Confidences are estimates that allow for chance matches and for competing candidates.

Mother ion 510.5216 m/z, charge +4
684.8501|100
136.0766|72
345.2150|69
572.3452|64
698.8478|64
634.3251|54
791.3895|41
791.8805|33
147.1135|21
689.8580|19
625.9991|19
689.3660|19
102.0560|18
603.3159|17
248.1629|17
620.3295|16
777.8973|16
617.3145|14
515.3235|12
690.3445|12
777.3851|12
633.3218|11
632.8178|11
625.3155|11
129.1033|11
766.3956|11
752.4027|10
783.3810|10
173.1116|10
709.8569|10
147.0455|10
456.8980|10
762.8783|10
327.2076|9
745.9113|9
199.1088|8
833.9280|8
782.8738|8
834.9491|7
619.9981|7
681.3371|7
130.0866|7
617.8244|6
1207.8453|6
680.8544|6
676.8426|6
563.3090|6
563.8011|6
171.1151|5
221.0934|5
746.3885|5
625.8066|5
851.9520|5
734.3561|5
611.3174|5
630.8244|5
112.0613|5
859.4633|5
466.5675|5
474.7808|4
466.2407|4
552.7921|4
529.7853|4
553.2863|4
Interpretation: YGTNILINILNEAGGLPTK with a calcium ion in place of two protons (+37.947 Da) (unlocalised)
Estimated confidence: good, 90%
Observed mass: 2038.057 Da
Fragment assignments: 129.1033 (y1-H2O) | 130.0866 (y1-NH3) | 136.0766 (immonium Y) | 147.1135 (y1) | 173.1116 (y3(2+)) | 221.0934 (b2) | 248.1629 (y2) | 327.2076 (y3-H2O) | 345.2150 (y3) | 515.3235 (y5) | 572.3452 (y6) | 632.8178 (y12(2+)) | 633.3218 (y12(2+) 13C) | 680.8544 (y13-NH3(2+)) | 689.3660 (y13(2+)) | 745.9113 (y14(2+)) | 859.4633 (y16(2+))

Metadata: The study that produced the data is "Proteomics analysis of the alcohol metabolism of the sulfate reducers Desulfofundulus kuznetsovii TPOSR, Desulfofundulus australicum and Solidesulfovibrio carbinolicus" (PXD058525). The sample: material: cells; genotype: wild type; treatment: electron donor: ethanol; dose: 20 mM; medium: sulfate basal medium with cobalt and vitamin B12; time: mid-exponential phase. Digestion of the proteins employed trypsin. MS2 spectra: HCD, acquired on Orbitrap Exploris 480.